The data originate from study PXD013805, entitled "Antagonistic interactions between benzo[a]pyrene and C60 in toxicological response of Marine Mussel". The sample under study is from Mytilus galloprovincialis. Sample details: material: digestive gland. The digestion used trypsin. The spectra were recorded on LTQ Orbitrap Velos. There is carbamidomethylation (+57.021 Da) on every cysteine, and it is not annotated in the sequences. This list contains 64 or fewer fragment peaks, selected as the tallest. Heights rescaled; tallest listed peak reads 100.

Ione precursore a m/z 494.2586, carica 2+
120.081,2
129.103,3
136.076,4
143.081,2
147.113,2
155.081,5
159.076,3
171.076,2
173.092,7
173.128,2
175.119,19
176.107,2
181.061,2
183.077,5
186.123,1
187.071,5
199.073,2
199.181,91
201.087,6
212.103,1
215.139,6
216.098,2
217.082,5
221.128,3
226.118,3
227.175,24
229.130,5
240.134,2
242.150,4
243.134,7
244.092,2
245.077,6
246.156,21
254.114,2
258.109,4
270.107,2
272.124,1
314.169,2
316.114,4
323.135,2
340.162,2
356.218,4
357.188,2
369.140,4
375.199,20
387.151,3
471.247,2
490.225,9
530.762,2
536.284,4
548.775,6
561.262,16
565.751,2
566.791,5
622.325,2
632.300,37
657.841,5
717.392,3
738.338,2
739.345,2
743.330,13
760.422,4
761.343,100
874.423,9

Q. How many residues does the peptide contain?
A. 9 amino acid residues.

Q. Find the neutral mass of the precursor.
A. M = (m/z − 1.00728) × 2 = 986.503 Da.

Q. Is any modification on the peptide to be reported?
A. No, none to report.

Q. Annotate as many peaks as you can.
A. y1 at 175.119 | y2 at 246.156 | y3 at 375.199 | y4 at 490.225 | y5 at 561.262 | y6 at 632.300 | y7 at 761.343 | y8 at 874.423 | b2 at 227.175 | b3 at 356.218 | y2-NH3 at 229.130 | y3-H2O at 357.188 | y7-H2O at 743.330 | a2 at 199.181 | internal AA at 143.081 | internal AD-CO at 159.076 | internal EA-CO at 173.092 | internal EA-H2O at 183.077 | internal AD at 187.071 | internal EA at 201.087 | internal IE-CO at 215.139 | internal DE-CO at 217.082 | internal IE at 243.134 | internal DE at 245.077 | internal EAA-H2O at 254.114 | internal AAD at 258.109 | internal EAA at 272.124 | internal IEA at 314.169 | internal ADE at 316.114 | internal EAAD at 387.151

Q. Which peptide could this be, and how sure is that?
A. LIEAADEAR
Reliability: 99%

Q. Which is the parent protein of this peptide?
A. Glucosidase 2 subunit beta (MGAL_10B008376, A0A8B6BHJ8), residues 399 to 407 (other genes whose proteins hold it: 2).

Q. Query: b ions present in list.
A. b2 and b3.

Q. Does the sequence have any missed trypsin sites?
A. Missed cleavages: none.

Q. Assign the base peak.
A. The signal at m/z 761.343 is annotated y7: the last 7 residues (EAADEAR), charge 1+.